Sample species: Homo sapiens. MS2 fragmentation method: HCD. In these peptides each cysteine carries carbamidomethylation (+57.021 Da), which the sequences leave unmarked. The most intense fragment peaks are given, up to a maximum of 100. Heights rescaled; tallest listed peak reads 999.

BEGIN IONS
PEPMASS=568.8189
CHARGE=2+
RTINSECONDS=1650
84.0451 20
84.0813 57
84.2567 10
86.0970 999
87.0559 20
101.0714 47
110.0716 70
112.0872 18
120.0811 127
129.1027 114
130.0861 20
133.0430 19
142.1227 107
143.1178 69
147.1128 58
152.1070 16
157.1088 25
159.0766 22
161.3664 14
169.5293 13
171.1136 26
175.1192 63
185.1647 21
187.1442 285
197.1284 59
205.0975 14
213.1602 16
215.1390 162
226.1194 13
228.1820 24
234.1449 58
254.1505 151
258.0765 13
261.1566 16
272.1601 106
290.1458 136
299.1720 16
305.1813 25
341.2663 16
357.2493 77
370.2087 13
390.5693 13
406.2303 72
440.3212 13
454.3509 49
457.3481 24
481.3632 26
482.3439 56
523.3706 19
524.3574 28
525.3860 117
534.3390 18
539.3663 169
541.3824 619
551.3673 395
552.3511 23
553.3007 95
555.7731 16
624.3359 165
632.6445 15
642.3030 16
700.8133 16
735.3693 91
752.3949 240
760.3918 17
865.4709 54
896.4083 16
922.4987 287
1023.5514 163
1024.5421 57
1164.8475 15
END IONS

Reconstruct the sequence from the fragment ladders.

The precursor ion at m/z 568.8189 carries charge 2+, so its neutral mass is 1135.623 Da.

Take water plus a proton (19.018) as the start and read the y series from the C-terminus:
y1 147.1128: +128.0950 = K
y2 234.1449: +87.0321 = S
y3 305.1813: +71.0364 = A
y4 406.2303: +101.0490 = T
y5 553.3007: +147.0704 = F
y6 624.3359: +71.0352 = A
y7 752.3949: +128.0590 = Q
y8 865.4709: +113.0760 = L/I
y9 922.4987: +57.0278 = G
y10 1023.5514: +101.0527 = T
Gap from the last y ion to MH+: 113.08 = L/I

b ladder (N-terminus first), start = proton (1.007):
b2 215.1390: +214.1317 = possibly L/I + T
b3 272.1601: +57.0211 = G

So the match is ITGIQAFTASK, and its mass works out to 1135.624 Da. The steps do not tell L from I, so the letters chosen there are not shown by the ladders.

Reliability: 0.99
Marked peaks: 84.0451 imm Q-NH3, 84.0813 imm K-NH3, 86.0970 imm L/I, 101.0714 imm Q, 120.0811 imm F, 129.1027 y1-H2O, 130.0861 y1-NH3, 143.1178 int. GI-CO, 147.1128 y1, 159.0766 int. TG, 171.1136 int. GI, 187.1442 a2, 197.1284 b2-H2O, 215.1390 b2, 234.1449 y2, 254.1505 b3-H2O, 272.1601 b3, 299.1720 int. GIQ, 305.1813 y3, 370.2087 int. GIQA, 406.2303 y4, 553.3007 y5, 624.3359 y6, 735.3693 y7-NH3, 752.3949 y7, 865.4709 y8, 922.4987 y9, 1023.5514 y10